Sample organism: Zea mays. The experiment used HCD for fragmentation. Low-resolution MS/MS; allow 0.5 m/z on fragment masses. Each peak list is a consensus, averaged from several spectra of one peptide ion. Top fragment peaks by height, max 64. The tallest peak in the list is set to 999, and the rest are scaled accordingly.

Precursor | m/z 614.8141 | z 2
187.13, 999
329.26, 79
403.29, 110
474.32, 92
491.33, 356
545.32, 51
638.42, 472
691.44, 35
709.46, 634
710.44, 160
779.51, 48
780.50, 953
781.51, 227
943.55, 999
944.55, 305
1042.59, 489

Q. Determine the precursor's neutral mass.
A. Multiplying (m/z − 1.00728) by 2 gives a neutral mass of 1227.614 Da.

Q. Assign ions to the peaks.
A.
491.33 y5
638.42 y6
709.46 y7
780.50 y8
943.55 y9
1042.59 y10
187.13 b2
329.26 y3-H2O
474.32 y5-NH3
691.44 y7-H2O
710.44 y7+i
781.51 y8+i
944.55 y9+i

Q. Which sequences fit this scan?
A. SVVYAAFGSEAK (very strong)